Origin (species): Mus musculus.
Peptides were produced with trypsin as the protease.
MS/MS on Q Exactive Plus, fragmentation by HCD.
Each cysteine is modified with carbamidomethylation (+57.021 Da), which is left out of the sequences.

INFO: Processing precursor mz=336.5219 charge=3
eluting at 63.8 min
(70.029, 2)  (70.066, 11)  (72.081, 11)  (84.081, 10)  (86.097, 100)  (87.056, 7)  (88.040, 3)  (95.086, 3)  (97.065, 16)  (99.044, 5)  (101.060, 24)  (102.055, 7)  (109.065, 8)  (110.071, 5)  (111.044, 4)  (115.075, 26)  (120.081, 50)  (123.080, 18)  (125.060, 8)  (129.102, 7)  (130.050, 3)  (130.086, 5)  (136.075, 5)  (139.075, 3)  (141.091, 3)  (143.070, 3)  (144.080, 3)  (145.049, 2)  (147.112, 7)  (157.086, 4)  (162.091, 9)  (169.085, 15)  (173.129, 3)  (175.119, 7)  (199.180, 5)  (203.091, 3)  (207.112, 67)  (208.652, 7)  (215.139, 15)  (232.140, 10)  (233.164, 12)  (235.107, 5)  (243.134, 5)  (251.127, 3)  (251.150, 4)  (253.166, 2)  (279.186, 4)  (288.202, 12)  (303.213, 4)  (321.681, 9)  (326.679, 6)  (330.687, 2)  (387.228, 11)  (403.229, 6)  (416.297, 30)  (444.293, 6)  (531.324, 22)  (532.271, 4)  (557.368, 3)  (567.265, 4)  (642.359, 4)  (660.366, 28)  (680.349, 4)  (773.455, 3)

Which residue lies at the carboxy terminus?
K, that is, lysine.

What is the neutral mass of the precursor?
1006.544 Da, from (m/z − 1.00728) × 3.

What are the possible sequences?
SFLEDIRK (firm)

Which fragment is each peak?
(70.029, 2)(unknown)  (70.066, 11)(unknown)  (72.081, 11)(unknown)  (84.081, 10)(Imm-K-NH3)  (86.097, 100)(Imm-L/I)  (87.056, 7)(unknown)  (88.040, 3)(Imm-D)  (95.086, 3)(unknown)  (97.065, 16)(unknown)  (99.044, 5)(unknown)  (101.060, 24)(unknown)  (102.055, 7)(Imm-E)  (109.065, 8)(unknown)  (110.071, 5)(unknown)  (111.044, 4)(unknown)  (115.075, 26)(unknown)  (120.081, 50)(Imm-F)  (123.080, 18)(unknown)  (125.060, 8)(unknown)  (129.102, 7)(y1-H2O)  (130.050, 3)(unknown)  (130.086, 5)(y1-NH3)  (136.075, 5)(unknown)  (139.075, 3)(unknown)  (141.091, 3)(unknown)  (143.070, 3)(unknown)  (144.080, 3)(unknown)  (145.049, 2)(unknown)  (147.112, 7)(y1)  (157.086, 4)(unknown)  (162.091, 9)(unknown)  (169.085, 15)(unknown)  (173.129, 3)(unknown)  (175.119, 7)(unknown)  (199.180, 5)(unknown)  (203.091, 3)(unknown)  (207.112, 67)(a2)  (208.652, 7)(y3 2+)  (215.139, 15)(int LE-CO)  (232.140, 10)(unknown)  (233.164, 12)(unknown)  (235.107, 5)(b2)  (243.134, 5)(int LE)  (251.127, 3)(unknown)  (251.150, 4)(unknown)  (253.166, 2)(unknown)  (279.186, 4)(unknown)  (288.202, 12)(unknown)  (303.213, 4)(y2)  (321.681, 9)(y5-H2O 2+)  (326.679, 6)(unknown)  (330.687, 2)(y5 2+)  (387.228, 11)(y6 2+)  (403.229, 6)(unknown)  (416.297, 30)(y3)  (444.293, 6)(unknown)  (531.324, 22)(y4)  (532.271, 4)(unknown)  (557.368, 3)(unknown)  (567.265, 4)(unknown)  (642.359, 4)(y5-H2O)  (660.366, 28)(y5)  (680.349, 4)(unknown)  (773.455, 3)(y6)